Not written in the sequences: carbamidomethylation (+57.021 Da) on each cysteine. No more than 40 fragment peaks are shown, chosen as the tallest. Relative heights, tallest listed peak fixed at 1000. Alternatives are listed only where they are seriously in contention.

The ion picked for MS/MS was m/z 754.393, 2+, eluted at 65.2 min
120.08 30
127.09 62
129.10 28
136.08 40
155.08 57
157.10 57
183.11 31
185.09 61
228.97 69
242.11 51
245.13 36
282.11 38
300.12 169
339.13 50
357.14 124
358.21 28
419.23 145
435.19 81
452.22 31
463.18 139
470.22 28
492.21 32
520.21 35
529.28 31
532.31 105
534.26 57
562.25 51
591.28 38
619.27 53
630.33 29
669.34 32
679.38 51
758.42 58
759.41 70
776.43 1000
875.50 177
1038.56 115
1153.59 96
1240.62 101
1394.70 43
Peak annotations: [(419.23, "y4"), (532.31, "y5"), (679.38, "y6"), (776.43, "y7"), (875.50, "y8"), (1038.56, "y9"), (1153.59, "y10"), (1240.62, "y11"), (669.34, "y12^2+"), (1394.70, "y13"), (470.22, "b5"), (129.10, "y1-H2O"), (758.42, "y7-H2O"), (759.41, "y7-NH3"), (452.22, "b5-H2O"), (127.09, "internal-GP-CO"), (155.08, "internal-GP"), (157.10, "internal-PS-CO"), (185.09, "internal-PS"), (242.11, "internal-GPS"), (245.13, "internal-PF"), (282.11, "internal-PSD-H2O"), (300.12, "internal-PSD"), (357.14, "internal-GPSD"), (358.21, "internal-PFL"), (463.18, "internal-PSDY"), (529.28, "internal-PFLGN"), (562.25, "internal-PSDYV"), (630.33, "internal-PFLGNT"), (120.08, "imm F"), (136.08, "imm Y")]
Interpretation: IGPSDYVPFLGNTK - 0.99
Elemental formula: C70H106N16O21
Monoisotopic mass: 1506.7718 Da
Intensity explained: 87%
Measured neutral mass: 1506.771 Da
Residues whose order the peaks leave open: G11-K14

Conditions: Recorded for this sample: organism: Metallosphaera javensis; material: whole cells; treatment: none (host monoculture). The protein sample was treated with trypsin for digestion. MS2 spectra: HCD, acquired on Orbitrap Exploris 480.